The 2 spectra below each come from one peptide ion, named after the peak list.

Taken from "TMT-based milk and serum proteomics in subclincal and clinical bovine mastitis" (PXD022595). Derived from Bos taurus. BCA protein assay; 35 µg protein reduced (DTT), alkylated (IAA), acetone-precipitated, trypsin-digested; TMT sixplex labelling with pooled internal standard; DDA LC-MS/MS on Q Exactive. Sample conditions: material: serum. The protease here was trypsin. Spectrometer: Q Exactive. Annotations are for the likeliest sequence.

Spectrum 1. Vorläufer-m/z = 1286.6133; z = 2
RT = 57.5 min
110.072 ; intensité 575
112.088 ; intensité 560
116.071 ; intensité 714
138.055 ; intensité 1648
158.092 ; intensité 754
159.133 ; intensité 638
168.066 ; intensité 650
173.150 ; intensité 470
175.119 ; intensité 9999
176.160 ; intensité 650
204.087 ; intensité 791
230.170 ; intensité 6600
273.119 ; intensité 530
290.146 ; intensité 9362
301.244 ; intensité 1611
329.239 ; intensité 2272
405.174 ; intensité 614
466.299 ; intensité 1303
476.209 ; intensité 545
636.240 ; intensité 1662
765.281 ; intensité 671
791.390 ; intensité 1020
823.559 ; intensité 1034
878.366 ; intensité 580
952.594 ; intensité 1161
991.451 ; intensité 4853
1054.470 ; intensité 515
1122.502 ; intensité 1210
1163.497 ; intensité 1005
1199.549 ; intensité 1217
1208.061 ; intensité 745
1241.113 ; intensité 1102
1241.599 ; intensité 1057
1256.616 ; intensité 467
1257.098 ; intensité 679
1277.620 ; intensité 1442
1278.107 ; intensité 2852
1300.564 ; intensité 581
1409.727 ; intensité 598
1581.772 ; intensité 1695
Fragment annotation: 175.119 [y1 +R], 290.146 [y2 +D], 405.174 [y3 +D], 476.209 [y4 +A], 636.240 [y5 +C[Carbamidomethyl]], 765.281 [y6 +E], 878.366 [y7 +L], 991.451 [y8 +L], 1163.497 [y10 +GD], 1300.564 [y11 +H], 1122.502 [y16(2+)], 329.239 [b1 +[TMT6plex]-V], 466.299 [b2 +H], 823.559 [b3 +K[TMT6plex]], 952.594 [b4 +E], 1409.727 [b7 +C[Carbamidomethyl]C[Carbamidomethyl]H], 1581.772 [b9 +GD], 791.390 [b9(2+)], 1199.549 [b16(2+)], 158.092 [y1-NH3], 273.119 [y2-NH3], 301.244 [a1], 1277.620 [prec-H2O(2+)], 1278.107 [prec-NH3(2+)], 110.072 [immonium H], 112.088 [immonium R-NH3], 230.170 [whole tag]
Top candidate: [TMT6plex]-VHK[TMT6plex]EC[Carbamidomethyl]C[Carbamidomethyl]HGDLLEC[Carbamidomethyl]ADDR (almost certain)

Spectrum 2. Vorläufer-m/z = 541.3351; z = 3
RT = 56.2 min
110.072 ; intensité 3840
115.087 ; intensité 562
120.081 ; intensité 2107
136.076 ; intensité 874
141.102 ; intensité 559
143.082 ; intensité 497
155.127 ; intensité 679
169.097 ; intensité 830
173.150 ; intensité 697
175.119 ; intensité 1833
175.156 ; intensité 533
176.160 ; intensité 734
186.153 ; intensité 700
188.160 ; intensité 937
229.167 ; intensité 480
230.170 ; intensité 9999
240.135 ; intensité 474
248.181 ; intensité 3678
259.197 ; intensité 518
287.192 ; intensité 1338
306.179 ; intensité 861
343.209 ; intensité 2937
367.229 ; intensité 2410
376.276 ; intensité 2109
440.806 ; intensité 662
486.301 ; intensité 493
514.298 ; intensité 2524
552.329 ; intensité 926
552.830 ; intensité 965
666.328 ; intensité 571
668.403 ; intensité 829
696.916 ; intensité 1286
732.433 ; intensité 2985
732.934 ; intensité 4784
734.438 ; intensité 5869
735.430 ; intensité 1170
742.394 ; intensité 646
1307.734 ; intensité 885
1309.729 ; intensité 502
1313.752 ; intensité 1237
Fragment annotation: 376.276 [y1 +K[TMT6plex]], 440.806 [y3(2+) +FK[TMT6plex]], 668.403 [y7(2+)], 287.192 [b1 +[TMT6plex]-G], 742.394 [b5], 259.197 [a1], 120.081 [immonium F], 230.170 [whole tag]
Top candidate: [TMT6plex]-GPTQEFK[TMT6plex]K[TMT6plex] (highly likely)